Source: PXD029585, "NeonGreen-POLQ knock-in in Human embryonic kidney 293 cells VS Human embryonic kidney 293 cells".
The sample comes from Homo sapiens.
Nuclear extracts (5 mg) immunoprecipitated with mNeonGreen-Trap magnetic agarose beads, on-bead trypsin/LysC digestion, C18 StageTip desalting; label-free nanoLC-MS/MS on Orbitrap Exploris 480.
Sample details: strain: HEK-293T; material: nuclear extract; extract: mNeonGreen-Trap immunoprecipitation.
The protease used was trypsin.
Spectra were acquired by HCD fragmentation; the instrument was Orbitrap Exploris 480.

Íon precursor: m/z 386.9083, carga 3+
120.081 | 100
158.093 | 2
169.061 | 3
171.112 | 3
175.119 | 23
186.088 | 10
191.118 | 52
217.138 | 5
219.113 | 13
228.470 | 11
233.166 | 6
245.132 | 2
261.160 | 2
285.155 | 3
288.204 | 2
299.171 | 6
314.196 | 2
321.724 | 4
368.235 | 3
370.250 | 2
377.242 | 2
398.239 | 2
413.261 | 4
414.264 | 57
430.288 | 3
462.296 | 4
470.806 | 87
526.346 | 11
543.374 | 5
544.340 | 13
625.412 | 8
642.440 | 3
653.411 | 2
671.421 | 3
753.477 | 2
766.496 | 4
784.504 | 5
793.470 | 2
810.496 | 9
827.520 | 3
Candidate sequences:
1. AFLGQVLVRR: confident, 99%
Modified residues: none
Formula: C53H91N17O12
Intensity explained: 89%
From protein: DNA-3-methyladenine glycosylase (MPG, P29372)
Measured neutral mass: 1157.703 Da
Order not fixed by the main ion series: G4-Q5, V8-R9
Ions assigned:
120.081 Imm-F
470.806 y8²⁺
414.264 y7²⁺
191.118 a2
175.119 y1
219.113 b2
544.340 y9²⁺
526.346 y4-NH3
186.088 int GQ
625.412 y5-NH3
299.171 int LGQ
233.166 int FL-CO
543.374 y4
413.261 y3-NH3
462.296 y8-NH3²⁺
321.724 y5²⁺
827.520 y7
171.112 int LG
642.440 y5
285.155 int GQV
430.288 y3
398.239 int LGQV
377.242 y6-NH3²⁺
314.196 y2-NH3
158.093 y1-NH3
753.477 y6-NH3
261.160 int FL